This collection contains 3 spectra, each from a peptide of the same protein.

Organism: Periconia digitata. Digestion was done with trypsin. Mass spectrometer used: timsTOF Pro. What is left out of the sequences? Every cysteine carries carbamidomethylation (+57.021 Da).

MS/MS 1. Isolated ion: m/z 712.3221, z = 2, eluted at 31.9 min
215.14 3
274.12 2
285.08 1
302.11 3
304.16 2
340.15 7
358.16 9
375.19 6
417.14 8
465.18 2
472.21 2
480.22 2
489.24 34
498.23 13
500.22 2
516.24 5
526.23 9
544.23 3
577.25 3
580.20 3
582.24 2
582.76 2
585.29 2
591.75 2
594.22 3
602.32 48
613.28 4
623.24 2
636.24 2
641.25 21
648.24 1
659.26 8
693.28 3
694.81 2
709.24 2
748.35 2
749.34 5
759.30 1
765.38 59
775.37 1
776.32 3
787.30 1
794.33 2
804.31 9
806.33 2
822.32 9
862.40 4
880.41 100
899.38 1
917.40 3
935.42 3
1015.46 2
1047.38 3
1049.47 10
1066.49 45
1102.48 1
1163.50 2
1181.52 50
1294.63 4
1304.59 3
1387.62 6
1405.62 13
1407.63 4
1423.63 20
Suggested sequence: ELDWDYINAER (confident)
Peaks accounted for: 215.14 is a(2) | 274.12 is internal DW-CO | 302.11 is internal DW | 304.16 is y(2) | 340.15 is b(3)-H2O | 358.16 is b(3) | 375.19 is y(3) | 417.14 is internal DWD | 472.21 is y(4)-NH3 | 489.24 is y(4) | 516.24 is a(4) | 526.23 is b(4)-H2O | 544.23 is b(4) | 580.20 is internal DWDY | 582.76 is y(9)-NH3++ | 585.29 is y(5)-NH3 | 602.32 is y(5) | 641.25 is b(5)-H2O | 659.26 is b(5) | 748.35 is y(6)-NH3 | 765.38 is y(6) | 794.33 is a(6) | 804.31 is b(6)-H2O | 822.32 is b(6) | 862.40 is y(7)-H2O | 880.41 is y(7) | 917.40 is b(7)-H2O | 935.42 is b(7) | 1049.47 is b(8) | 1066.49 is y(8) | 1102.48 is b(9)-H2O | 1163.50 is y(9)-H2O | 1181.52 is y(9) | 1294.63 is y(10) | 1423.63 is prec

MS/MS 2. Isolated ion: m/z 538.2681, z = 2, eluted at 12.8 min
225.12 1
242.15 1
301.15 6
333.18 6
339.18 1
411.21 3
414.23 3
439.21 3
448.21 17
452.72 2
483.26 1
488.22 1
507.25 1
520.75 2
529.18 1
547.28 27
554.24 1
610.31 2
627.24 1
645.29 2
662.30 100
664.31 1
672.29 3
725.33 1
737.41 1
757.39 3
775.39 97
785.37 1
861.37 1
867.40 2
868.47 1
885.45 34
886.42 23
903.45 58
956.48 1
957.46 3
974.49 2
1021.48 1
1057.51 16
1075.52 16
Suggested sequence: TAQIDVDTGR (confident)
Peaks accounted for: 242.15 is internal QI | 301.15 is b(3) | 333.18 is y(3) | 414.23 is b(4) | 448.21 is y(4) | 547.28 is y(5) | 610.31 is b(6)-H2O | 662.30 is y(6) | 757.39 is y(7)-H2O | 775.39 is y(7) | 885.45 is y(8)-H2O | 886.42 is y(8)-NH3 | 903.45 is y(8) | 956.48 is y(9)-H2O | 957.46 is y(9)-NH3 | 974.49 is y(9)

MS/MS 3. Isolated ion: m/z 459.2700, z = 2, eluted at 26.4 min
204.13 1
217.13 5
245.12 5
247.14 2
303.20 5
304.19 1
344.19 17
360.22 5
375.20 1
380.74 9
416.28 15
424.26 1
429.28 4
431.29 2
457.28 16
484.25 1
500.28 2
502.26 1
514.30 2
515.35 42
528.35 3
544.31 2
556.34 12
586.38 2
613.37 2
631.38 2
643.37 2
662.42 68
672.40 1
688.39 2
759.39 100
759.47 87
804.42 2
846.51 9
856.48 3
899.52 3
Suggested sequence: ASPFVIVGK (confident)
Peaks accounted for: 204.13 is y(2) | 245.12 is internal PF | 247.14 is internal FV | 303.20 is y(3) | 344.19 is internal PFV | 360.22 is internal FVI | 416.28 is y(4) | 457.28 is internal PFVI | 484.25 is b(5)-H2O | 502.26 is b(5) | 515.35 is y(5) | 556.34 is internal PFVIV | 662.42 is y(6) | 759.47 is y(7) | 846.51 is y(8)

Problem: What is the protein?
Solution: Amino acid permease/ SLC12A domain-containing protein (PDIGIT_LOCUS15159, A0A9W4XSH6).

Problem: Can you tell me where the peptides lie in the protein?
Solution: ASPFVIVGK (330-338), TAQIDVDTGR (530-539), ELDWDYINAER (541-551).

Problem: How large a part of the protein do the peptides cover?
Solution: Sequence coverage: 30/568 residues, 5%.